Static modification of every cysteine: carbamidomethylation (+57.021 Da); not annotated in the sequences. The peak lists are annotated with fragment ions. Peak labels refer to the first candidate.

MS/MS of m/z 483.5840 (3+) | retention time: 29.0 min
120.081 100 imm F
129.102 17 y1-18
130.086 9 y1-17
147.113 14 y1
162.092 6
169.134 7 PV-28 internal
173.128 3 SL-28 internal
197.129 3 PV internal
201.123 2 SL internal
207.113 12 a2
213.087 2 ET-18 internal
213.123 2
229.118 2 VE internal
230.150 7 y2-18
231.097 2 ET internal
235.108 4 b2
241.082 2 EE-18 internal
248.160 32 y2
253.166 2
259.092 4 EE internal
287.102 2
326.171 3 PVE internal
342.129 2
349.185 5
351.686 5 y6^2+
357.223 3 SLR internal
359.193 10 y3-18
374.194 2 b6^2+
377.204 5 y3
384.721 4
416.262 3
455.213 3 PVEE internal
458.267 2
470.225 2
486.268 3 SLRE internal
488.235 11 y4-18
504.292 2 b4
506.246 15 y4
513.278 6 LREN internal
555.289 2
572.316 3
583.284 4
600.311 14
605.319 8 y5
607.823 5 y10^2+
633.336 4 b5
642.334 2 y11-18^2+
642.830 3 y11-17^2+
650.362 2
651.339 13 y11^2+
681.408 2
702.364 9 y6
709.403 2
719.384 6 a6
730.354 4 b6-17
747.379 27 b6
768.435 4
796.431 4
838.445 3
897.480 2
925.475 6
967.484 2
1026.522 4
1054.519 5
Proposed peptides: {"FSLRENPVEETK": 0.99}
Modifications: none
Theoretical neutral mass: 1447.7307 Da
Explained intensity: 81%
Precursor neutral mass: 1447.730 Da
Stretches of unproven order: L3-R4

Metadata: Recorded for this sample: run type: standard. MS/MS fragmentation: HCD. The peptides are synthetic standards.